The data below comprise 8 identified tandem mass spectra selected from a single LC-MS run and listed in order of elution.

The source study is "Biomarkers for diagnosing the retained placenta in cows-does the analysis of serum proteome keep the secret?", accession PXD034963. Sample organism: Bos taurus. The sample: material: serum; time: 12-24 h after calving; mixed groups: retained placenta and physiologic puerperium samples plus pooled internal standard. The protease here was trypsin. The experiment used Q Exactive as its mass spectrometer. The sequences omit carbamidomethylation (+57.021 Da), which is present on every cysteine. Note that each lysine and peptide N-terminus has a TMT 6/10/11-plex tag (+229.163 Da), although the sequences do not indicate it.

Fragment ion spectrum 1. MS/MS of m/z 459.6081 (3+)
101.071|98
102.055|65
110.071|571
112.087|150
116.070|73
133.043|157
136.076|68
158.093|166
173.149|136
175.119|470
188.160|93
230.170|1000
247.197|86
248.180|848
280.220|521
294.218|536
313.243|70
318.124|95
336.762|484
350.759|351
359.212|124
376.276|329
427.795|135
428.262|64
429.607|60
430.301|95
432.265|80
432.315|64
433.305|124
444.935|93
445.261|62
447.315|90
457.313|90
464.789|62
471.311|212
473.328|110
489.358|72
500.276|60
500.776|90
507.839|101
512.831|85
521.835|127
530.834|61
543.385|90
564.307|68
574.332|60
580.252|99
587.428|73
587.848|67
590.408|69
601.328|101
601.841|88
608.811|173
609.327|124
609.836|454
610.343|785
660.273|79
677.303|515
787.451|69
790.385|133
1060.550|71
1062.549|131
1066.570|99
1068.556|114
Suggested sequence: KLPGSTCR
Certainty: 99%
Elemental formula: C53[13C]8H107N15[15N]2O16S | Precursor mass error: +1.0 ppm | Cleavages seen: 7 of 7 | Organism: Bos taurus
Assigned peaks:
101.071|98 none
102.055|65 none
110.071|571 none
112.087|150 R-NH3 immonium
116.070|73 none
133.043|157 C(cam) immonium
136.076|68 none
158.093|166 y1-NH3
173.149|136 none
175.119|470 y1
188.160|93 none
230.170|1000 intact tag
247.197|86 none
248.180|848 none
280.220|521 none
294.218|536 b1 2+
313.243|70 none
318.124|95 y2-NH3
336.762|484 none
350.759|351 b2 2+
359.212|124 none
376.276|329 none
427.795|135 b4 2+
428.262|64 none
429.607|60 none
430.301|95 none
432.265|80 none
432.315|64 none
433.305|124 none
444.935|93 none
445.261|62 none
447.315|90 none
457.313|90 none
464.789|62 none
471.311|212 b5 2+
473.328|110 none
489.358|72 none
500.276|60 none
500.776|90 none
507.839|101 none
512.831|85 b6-H2O 2+
521.835|127 b6 2+
530.834|61 none
543.385|90 none
564.307|68 none
574.332|60 none
580.252|99 y5
587.428|73 b1
587.848|67 none
590.408|69 none
601.328|101 none
601.841|88 none
608.811|173 none
609.327|124 none
609.836|454 none
610.343|785 none
660.273|79 y6-NH3
677.303|515 y6
787.451|69 none
790.385|133 y7
1060.550|71 none
1062.549|131 none
1066.570|99 none
1068.556|114 none

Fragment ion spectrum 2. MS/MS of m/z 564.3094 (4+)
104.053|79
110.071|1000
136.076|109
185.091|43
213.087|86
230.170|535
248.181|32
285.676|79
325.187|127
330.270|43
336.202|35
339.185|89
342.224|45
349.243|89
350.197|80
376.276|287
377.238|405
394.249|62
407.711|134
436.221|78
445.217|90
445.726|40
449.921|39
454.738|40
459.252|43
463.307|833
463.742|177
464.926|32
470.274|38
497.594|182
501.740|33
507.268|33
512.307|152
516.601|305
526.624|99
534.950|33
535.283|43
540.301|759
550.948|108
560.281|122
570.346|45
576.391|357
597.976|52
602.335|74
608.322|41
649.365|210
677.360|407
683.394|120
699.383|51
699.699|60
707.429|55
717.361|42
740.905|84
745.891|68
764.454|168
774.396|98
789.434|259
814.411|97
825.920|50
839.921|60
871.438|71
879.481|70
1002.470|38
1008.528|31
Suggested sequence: FYHPDKEDGMLSK
Certainty: 99%
Elemental formula: C94[13C]12H163N20[15N]3O28S | Precursor mass error: +0.6 ppm | Cleavages seen: 12 of 12 | Organism: Bos taurus
Assigned peaks:
104.053|79 M immonium
110.071|1000 H immonium
136.076|109 Y immonium
185.091|43 PD-CO internal
213.087|86 PD internal
230.170|535 intact tag
248.181|32 none
285.676|79 none
325.187|127 none
330.270|43 none
336.202|35 none
339.185|89 b3 2+
342.224|45 none
349.243|89 a1
350.197|80 none
376.276|287 y1
377.238|405 b1
394.249|62 none
407.711|134 none
436.221|78 b5-H2O 2+
445.217|90 none
445.726|40 none
449.921|39 none
454.738|40 none
459.252|43 b7 3+
463.307|833 y2
463.742|177 none
464.926|32 none
470.274|38 none
497.594|182 b8 3+
501.740|33 none
507.268|33 none
512.307|152 a2
516.601|305 b9 3+
526.624|99 y10 3+
534.950|33 none
535.283|43 none
540.301|759 b2
550.948|108 none
560.281|122 b10 3+
570.346|45 PDK internal
576.391|357 y3
597.976|52 b11 3+
602.335|74 DKE internal
608.322|41 none
649.365|210 a3
677.360|407 b3
683.394|120 y8 2+
699.383|51 PDKE internal
699.699|60 none
707.429|55 y4
717.361|42 DKED internal
740.905|84 y9 2+
745.891|68 b8 2+
764.454|168 y5
774.396|98 b9 2+
789.434|259 y10 2+
814.411|97 PDKED internal
825.920|50 none
839.921|60 b10 2+
871.438|71 PDKEDG internal
879.481|70 y6
1002.470|38 none
1008.528|31 y7

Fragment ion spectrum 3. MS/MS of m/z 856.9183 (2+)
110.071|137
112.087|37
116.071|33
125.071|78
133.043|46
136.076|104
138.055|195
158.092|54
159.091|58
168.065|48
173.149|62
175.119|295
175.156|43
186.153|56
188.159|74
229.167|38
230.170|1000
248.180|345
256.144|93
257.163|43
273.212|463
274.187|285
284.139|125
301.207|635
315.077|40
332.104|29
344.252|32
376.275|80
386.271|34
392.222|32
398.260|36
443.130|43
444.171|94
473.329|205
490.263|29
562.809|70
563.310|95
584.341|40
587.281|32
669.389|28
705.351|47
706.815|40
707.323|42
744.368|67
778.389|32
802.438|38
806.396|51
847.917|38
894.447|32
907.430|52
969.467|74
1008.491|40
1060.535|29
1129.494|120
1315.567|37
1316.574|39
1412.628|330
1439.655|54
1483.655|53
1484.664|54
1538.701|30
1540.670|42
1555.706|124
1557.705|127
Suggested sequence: APWCYTTNSEVR
Certainty: 99%
Elemental formula: C72[13C]4H114N19[15N]O23S | Precursor mass error: +1.7 ppm | Cleavages seen: 9 of 11 | Organism: Bos taurus
Assigned peaks:
110.071|137 none
112.087|37 R-NH3 immonium
116.071|33 none
125.071|78 none
133.043|46 C(cam) immonium
136.076|104 Y immonium
138.055|195 none
158.092|54 y1-NH3
159.091|58 W immonium
168.065|48 none
173.149|62 none
175.119|295 y1
175.156|43 none
186.153|56 none
188.159|74 none
229.167|38 none
230.170|1000 intact tag
248.180|345 none
256.144|93 PW-CO internal
257.163|43 y2-NH3
273.212|463 a1
274.187|285 y2
284.139|125 PW internal
301.207|635 b1
315.077|40 none
332.104|29 none
344.252|32 none
376.275|80 none
386.271|34 none
392.222|32 none
398.260|36 b2
443.130|43 none
444.171|94 PWC internal
473.329|205 none
490.263|29 y4
562.809|70 none
563.310|95 none
584.341|40 b3
587.281|32 y5-NH3
669.389|28 none
705.351|47 y6
706.815|40 y11 2+
707.323|42 none
744.368|67 b4
778.389|32 none
802.438|38 none
806.396|51 y7
847.917|38 precursor-H2O 2+
894.447|32 none
907.430|52 b5
969.467|74 y8
1008.491|40 b6
1060.535|29 none
1129.494|120 y9
1315.567|37 y10
1316.574|39 y10 isotope
1412.628|330 y11
1439.655|54 b10
1483.655|53 none
1484.664|54 none
1538.701|30 b11
1540.670|42 none
1555.706|124 none
1557.705|127 none

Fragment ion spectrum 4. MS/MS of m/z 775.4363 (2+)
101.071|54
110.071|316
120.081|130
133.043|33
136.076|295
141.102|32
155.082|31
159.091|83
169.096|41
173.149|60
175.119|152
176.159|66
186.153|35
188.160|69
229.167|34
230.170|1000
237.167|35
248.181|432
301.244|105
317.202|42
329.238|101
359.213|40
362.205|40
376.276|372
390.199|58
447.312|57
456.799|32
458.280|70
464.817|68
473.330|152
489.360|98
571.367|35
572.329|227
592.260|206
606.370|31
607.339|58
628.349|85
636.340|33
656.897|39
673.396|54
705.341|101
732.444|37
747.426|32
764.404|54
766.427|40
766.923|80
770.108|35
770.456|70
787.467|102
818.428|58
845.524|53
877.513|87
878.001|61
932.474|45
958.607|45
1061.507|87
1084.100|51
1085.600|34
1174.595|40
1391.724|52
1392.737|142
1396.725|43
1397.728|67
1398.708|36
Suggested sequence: CSDILNEIK
Certainty: 99%
Elemental formula: C61[13C]8H118N14[15N]2O21S | Precursor mass error: -0.4 ppm | Cleavages seen: 7 of 8 | Organism: Bos taurus
Assigned peaks:
101.071|54 none
110.071|316 none
120.081|130 none
133.043|33 C(cam) immonium
136.076|295 none
141.102|32 none
155.082|31 none
159.091|83 none
169.096|41 none
173.149|60 none
175.119|152 none
176.159|66 none
186.153|35 none
188.160|69 none
229.167|34 none
230.170|1000 intact tag
237.167|35 none
248.181|432 none
301.244|105 none
317.202|42 none
329.238|101 none
359.213|40 none
362.205|40 a1
376.276|372 y1
390.199|58 b1
447.312|57 none
456.799|32 none
458.280|70 none
464.817|68 none
473.330|152 none
489.360|98 y2
571.367|35 none
572.329|227 y8-NH3 2+
592.260|206 b3
606.370|31 none
607.339|58 none
628.349|85 none
636.340|33 none
656.897|39 none
673.396|54 none
705.341|101 b4
732.444|37 y4
747.426|32 none
764.404|54 none
766.427|40 precursor-H2O 2+
766.923|80 precursor-NH3 2+
770.108|35 none
770.456|70 none
787.467|102 none
818.428|58 b5
845.524|53 y5
877.513|87 none
878.001|61 none
932.474|45 b6
958.607|45 y6
1061.507|87 b7
1084.100|51 none
1085.600|34 none
1174.595|40 b8
1391.724|52 none
1392.737|142 none
1396.725|43 none
1397.728|67 none
1398.708|36 none

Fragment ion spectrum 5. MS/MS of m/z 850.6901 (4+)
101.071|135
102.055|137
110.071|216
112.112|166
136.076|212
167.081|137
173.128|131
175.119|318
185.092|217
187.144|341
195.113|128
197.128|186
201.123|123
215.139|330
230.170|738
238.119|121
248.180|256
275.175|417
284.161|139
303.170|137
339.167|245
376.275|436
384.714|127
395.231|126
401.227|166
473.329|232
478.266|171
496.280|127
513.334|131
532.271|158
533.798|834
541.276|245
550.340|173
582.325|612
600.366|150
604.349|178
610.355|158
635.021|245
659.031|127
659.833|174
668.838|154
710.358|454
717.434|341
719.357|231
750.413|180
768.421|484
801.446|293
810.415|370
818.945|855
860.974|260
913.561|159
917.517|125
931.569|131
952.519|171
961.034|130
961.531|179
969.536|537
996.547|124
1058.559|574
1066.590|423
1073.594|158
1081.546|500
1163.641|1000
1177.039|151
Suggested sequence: THAAGTPSEPSATVTIEELDPPPAPTLTVDR
Certainty: 90%
Elemental formula: C145[13C]4H240N37[15N]O52 | Precursor mass error: -2.8 ppm | Cleavages seen: 11 of 30 | Organism: Bos taurus
Assigned peaks:
101.071|135 none
102.055|137 E immonium
110.071|216 H immonium
112.112|166 none
136.076|212 none
167.081|137 PS-H2O internal
173.128|131 TV-CO internal
175.119|318 y1
185.092|217 PS internal
187.144|341 TI-CO internal
195.113|128 y3 2+
197.128|186 TI-H2O internal
201.123|123 TV internal
215.139|330 TI internal
230.170|738 intact tag
238.119|121 none
248.180|256 none
275.175|417 none
284.161|139 none
303.170|137 none
339.167|245 none
376.275|436 none
384.714|127 b6 2+
395.231|126 none
401.227|166 y7 2+
473.329|232 none
478.266|171 none
496.280|127 none
513.334|131 none
532.271|158 b9-H2O 2+
533.798|834 y10 2+
541.276|245 b9 2+
550.340|173 none
582.325|612 y11 2+
600.366|150 none
604.349|178 none
610.355|158 b4
635.021|245 none
659.031|127 none
659.833|174 b12-H2O 2+
668.838|154 b12 2+
710.358|454 b13-H2O 2+
717.434|341 none
719.357|231 b13 2+
750.413|180 b6-H2O
768.421|484 b6
801.446|293 y7
810.415|370 b15-H2O 2+
818.945|855 none
860.974|260 none
913.561|159 none
917.517|125 none
931.569|131 none
952.519|171 none
961.034|130 none
961.531|179 none
969.536|537 y9
996.547|124 none
1058.559|574 none
1066.590|423 y10
1073.594|158 none
1081.546|500 b9
1163.641|1000 y11
1177.039|151 none

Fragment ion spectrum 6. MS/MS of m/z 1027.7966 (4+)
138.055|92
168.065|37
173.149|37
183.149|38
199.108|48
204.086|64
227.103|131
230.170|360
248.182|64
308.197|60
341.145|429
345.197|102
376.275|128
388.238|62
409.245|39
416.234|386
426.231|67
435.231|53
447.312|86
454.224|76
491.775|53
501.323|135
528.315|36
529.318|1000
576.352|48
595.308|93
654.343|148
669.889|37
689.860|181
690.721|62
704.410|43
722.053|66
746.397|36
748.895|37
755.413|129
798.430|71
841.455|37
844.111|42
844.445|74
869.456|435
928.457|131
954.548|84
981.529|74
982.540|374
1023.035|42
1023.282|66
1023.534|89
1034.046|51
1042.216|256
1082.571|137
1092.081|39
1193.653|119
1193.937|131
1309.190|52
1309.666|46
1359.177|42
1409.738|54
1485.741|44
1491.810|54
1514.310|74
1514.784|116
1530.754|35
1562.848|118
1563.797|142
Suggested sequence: DAIPENLPPLTADFAEDKDVCKNYQEAK
Certainty: 90%
Elemental formula: C171[13C]16H295N39[15N]4O57S | Precursor mass error: -1.8 ppm | Cleavages seen: 13 of 27 | Organism: Bos taurus
Assigned peaks:
138.055|92 none
168.065|37 none
173.149|37 none
183.149|38 none
199.108|48 PE-CO internal
204.086|64 none
227.103|131 PE internal
230.170|360 intact tag
248.182|64 none
308.197|60 LPP internal
341.145|429 PEN internal
345.197|102 b1
376.275|128 y1
388.238|62 a2
409.245|39 PPLT internal
416.234|386 b2
426.231|67 none
435.231|53 none
447.312|86 y2
454.224|76 none
491.775|53 none
501.323|135 a3
528.315|36 none
529.318|1000 b3
576.352|48 y3
595.308|93 PPLTAD internal
654.343|148 none
669.889|37 y7 2+
689.860|181 none
690.721|62 y11 3+
704.410|43 y4
722.053|66 none
746.397|36 none
748.895|37 none
755.413|129 b5
798.430|71 none
841.455|37 a6
844.111|42 none
844.445|74 none
869.456|435 b6
928.457|131 none
954.548|84 a7
981.529|74 y6
982.540|374 b7
1023.035|42 none
1023.282|66 precursor-H2O 4+
1023.534|89 precursor-NH3 4+
1034.046|51 none
1042.216|256 none
1082.571|137 none
1092.081|39 none
1193.653|119 none
1193.937|131 none
1309.190|52 none
1309.666|46 none
1359.177|42 none
1409.738|54 none
1485.741|44 none
1491.810|54 none
1514.310|74 none
1514.784|116 none
1530.754|35 none
1562.848|118 none
1563.797|142 none

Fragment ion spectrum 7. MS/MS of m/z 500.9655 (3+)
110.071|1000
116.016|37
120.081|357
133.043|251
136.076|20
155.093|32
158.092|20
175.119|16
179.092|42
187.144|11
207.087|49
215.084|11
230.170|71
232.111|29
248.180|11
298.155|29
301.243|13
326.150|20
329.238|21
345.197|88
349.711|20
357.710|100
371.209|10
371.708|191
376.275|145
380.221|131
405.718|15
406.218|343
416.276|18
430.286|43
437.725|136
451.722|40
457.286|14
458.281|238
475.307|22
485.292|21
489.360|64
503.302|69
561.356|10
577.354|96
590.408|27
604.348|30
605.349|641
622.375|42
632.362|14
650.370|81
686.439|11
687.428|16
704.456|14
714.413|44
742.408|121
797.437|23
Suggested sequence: VSSFFNTLK
Certainty: 99%
Elemental formula: C65[13C]8H115N13[15N]2O18 | Precursor mass error: -0.5 ppm | Cleavages seen: 7 of 8 | Organism: Bos taurus
Assigned peaks:
110.071|1000 none
116.016|37 none
120.081|357 F immonium
133.043|251 none
136.076|20 none
155.093|32 none
158.092|20 none
175.119|16 none
179.092|42 none
187.144|11 none
207.087|49 none
215.084|11 none
230.170|71 intact tag
232.111|29 none
248.180|11 none
298.155|29 none
301.243|13 a1
326.150|20 none
329.238|21 b1
345.197|88 none
349.711|20 none
357.710|100 none
371.209|10 none
371.708|191 none
376.275|145 y1
380.221|131 none
405.718|15 none
406.218|343 none
416.276|18 none
430.286|43 none
437.725|136 none
451.722|40 none
457.286|14 none
458.281|238 none
475.307|22 a3
485.292|21 b3-H2O
489.360|64 y2
503.302|69 b3
561.356|10 none
577.354|96 none
590.408|27 y3
604.348|30 none
605.349|641 none
622.375|42 a4
632.362|14 b4-H2O
650.370|81 b4
686.439|11 y4-H2O
687.428|16 y4-NH3
704.456|14 y4
714.413|44 none
742.408|121 none
797.437|23 b5

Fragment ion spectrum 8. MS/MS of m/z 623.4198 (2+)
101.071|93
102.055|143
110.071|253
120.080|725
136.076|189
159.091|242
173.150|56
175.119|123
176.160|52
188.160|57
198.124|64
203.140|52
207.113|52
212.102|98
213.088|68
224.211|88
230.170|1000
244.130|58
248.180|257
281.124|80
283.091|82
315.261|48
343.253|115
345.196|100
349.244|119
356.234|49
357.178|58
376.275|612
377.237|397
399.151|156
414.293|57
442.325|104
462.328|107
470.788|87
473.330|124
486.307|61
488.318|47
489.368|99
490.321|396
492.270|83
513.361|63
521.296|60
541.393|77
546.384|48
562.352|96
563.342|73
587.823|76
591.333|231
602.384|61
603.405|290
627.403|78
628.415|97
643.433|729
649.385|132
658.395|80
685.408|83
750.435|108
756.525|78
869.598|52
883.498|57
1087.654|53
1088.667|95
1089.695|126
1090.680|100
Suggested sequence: FIIPGLK
Certainty: 99%
Elemental formula: C56[13C]8H106N10[15N]2O12 | Precursor mass error: -0.9 ppm | Cleavages seen: 5 of 6 | Organism: Bos taurus
Assigned peaks:
101.071|93 none
102.055|143 none
110.071|253 none
120.080|725 F immonium
136.076|189 none
159.091|242 none
173.150|56 none
175.119|123 none
176.160|52 none
188.160|57 none
198.124|64 none
203.140|52 none
207.113|52 none
212.102|98 none
213.088|68 none
224.211|88 none
230.170|1000 intact tag
244.130|58 none
248.180|257 none
281.124|80 none
283.091|82 none
315.261|48 none
343.253|115 none
345.196|100 none
349.244|119 a1
356.234|49 none
357.178|58 none
376.275|612 y1
377.237|397 b1
399.151|156 none
414.293|57 none
442.325|104 none
462.328|107 a2
470.788|87 none
473.330|124 none
486.307|61 none
488.318|47 none
489.368|99 none
490.321|396 b2
492.270|83 none
513.361|63 none
521.296|60 none
541.393|77 none
546.384|48 y3
562.352|96 none
563.342|73 none
587.823|76 none
591.333|231 none
602.384|61 none
603.405|290 b3
627.403|78 none
628.415|97 none
643.433|729 y4
649.385|132 none
658.395|80 none
685.408|83 none
750.435|108 none
756.525|78 y5
869.598|52 y6
883.498|57 none
1087.654|53 none
1088.667|95 none
1089.695|126 none
1090.680|100 none